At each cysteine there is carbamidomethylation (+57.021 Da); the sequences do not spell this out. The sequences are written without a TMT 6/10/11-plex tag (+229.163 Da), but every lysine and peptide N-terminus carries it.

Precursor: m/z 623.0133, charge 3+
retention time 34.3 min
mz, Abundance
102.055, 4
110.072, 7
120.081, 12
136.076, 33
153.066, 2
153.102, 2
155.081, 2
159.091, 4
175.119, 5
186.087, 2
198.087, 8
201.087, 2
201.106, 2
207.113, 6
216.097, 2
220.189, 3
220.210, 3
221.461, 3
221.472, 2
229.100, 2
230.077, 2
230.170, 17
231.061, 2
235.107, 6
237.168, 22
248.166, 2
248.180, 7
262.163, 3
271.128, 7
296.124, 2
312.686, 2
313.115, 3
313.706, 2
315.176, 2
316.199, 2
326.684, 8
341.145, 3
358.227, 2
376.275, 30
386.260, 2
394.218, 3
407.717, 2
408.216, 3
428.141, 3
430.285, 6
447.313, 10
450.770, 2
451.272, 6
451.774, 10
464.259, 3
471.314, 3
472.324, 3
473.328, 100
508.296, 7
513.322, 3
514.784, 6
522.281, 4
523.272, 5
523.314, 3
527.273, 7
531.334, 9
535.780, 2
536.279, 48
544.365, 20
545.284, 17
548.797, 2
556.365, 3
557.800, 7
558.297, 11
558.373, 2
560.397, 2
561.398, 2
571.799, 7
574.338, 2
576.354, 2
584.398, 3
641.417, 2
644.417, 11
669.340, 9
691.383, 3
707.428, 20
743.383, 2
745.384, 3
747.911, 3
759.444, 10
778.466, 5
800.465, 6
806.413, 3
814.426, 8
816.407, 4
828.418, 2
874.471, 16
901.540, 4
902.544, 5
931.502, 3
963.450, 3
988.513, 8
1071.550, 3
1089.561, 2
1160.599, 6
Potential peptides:
1. SITLDDNTAYAPK (confidence 99%)
Modified residues: only the fixed ones; Molecular formula: C77[13C]8H137N17[15N]2O27; Mass error: +2.2 ppm; Share of listed intensity explained: 49%; Bonds covered: 11 of 12; Order not fixed by the main ion series: S1-I2
Ion assignments: 473.328 is y2 | 136.076 is imm. Y | 376.275 is y1 | 237.168 is y2++ | 707.428 is y4 | 544.365 is y3 | 230.170 is cleaved tag | 874.471 is b6 | 644.417 is b4 | 759.444 is b5 | 531.334 is b3 | 198.087 is internal NT-H2O | 988.513 is b7 | 207.113 is internal AY-CO | 430.285 is b2 | 1160.599 is b9 | 235.107 is internal AY | 778.466 is y5 | 513.322 is b3-H2O | 1071.550 is b8-H2O | 230.077 is internal DN | 216.097 is internal NT | 1089.561 is b8 | 231.061 is internal DD

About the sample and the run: The sample was obtained from Oceanidesulfovibrio marinus. Recorded for this sample: run type: fraction series; strain: CS1; material: cells. The protease here was trypsin. Tandem mass spectra were obtained on Q Exactive Plus by means of HCD fragmentation.